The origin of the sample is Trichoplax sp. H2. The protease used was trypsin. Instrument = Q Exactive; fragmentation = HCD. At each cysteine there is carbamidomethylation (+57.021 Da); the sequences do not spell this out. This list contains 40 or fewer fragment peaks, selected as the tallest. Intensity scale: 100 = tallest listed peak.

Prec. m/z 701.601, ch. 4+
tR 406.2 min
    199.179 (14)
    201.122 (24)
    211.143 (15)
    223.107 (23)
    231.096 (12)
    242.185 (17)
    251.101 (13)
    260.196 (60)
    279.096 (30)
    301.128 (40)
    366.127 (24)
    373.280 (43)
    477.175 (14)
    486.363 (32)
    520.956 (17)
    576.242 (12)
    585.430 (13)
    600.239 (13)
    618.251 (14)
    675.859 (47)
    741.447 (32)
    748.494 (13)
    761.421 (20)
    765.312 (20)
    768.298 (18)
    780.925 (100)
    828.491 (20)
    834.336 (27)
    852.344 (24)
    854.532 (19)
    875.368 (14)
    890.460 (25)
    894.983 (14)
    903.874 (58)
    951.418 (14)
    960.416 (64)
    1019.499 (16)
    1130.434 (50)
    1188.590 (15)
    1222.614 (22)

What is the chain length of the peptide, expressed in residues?
A total of 23 residues.

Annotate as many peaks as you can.
260.196 y(2); 373.280 y(3); 486.363 y(4); 585.430 y(5); 748.494 y(6); 1222.614 y(10); 675.859 y(11) 2+; 780.925 y(13) 2+; 520.956 y(13) 3+; 894.983 y(15) 2+; 301.128 b(2); 618.251 b(5); 765.312 b(6); 852.344 b(7); 1130.434 b(9); 242.185 y(2)-H2O; 600.239 b(5)-H2O; 834.336 b(7)-H2O; 211.143 IP internal; 223.107 SY-CO internal; 231.096 ET internal; 251.101 SY internal; 279.096 YD internal; 366.127 SYD internal

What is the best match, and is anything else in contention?
YHSETFSYDIPIKEDDDYVLILK [confident, 99%]

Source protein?
Malectin domain-containing protein (TRIADDRAFT_4592, B3SAN5, Trichoplax adhaerens), residues 55 to 77.